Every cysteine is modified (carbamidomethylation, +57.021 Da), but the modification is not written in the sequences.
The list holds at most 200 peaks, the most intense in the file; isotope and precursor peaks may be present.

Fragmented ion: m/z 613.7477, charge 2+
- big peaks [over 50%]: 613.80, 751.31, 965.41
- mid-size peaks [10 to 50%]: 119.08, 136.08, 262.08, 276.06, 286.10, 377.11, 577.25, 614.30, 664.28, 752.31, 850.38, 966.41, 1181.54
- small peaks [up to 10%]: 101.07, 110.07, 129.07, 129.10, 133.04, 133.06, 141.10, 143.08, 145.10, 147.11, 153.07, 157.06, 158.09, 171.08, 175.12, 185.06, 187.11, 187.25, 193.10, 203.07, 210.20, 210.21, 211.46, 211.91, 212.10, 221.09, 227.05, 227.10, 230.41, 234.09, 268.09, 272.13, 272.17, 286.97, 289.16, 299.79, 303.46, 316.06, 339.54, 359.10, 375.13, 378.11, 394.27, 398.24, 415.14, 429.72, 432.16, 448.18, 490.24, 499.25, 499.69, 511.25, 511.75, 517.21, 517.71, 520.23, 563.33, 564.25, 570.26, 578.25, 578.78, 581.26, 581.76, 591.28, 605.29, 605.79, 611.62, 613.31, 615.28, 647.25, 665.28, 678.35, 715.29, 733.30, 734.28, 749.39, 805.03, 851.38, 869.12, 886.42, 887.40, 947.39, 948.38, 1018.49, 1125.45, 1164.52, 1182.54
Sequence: TCDVSSGACNR, 99%
Modified residues: only the fixed ones | Chemical formula: C44H75N17O20S2 | Precursor error: -0.6 ppm | Matched intensity: 46% | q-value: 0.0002 | From protein: Progranulin-like (LOC116298313, A0A6P8IC93) | Termini: one end was not made by the enzyme
Fragment annotation: 175.12 is y1, 289.16 is y2, 520.23 is y4, 577.25 is y5, 664.28 is y6, 751.31 is y7, 850.38 is y8, 965.41 is y9, 1125.45 is y10, 262.08 is b2, 377.11 is b3, 158.09 is y1-NH3, 272.13 is y2-NH3, 432.16 is y3-NH3, 647.25 is y6-NH3, 733.30 is y7-H2O, 734.28 is y7-NH3, 947.39 is y9-H2O, 948.38 is y9-NH3, 359.10 is b3-H2O, 234.09 is a2, 101.07 is int GA-CO, 129.07 is int GA, 187.11 is int VS, 276.06 is int CD, 375.13 is int CDV, 133.04 is C(cam) immonium, 378.11 is b3 M+1, 578.25 is y5 M+1, 665.28 is y6 M+1, 752.31 is y7 M+1, 851.38 is y8 M+1, 966.41 is y9 M+1

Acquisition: The sample analysed here came from Actinia fragacea. Experimental condition: extract: SDT buffer protein extract, trypsin digest. Protease: trypsin. The instrument used was Q Exactive HF.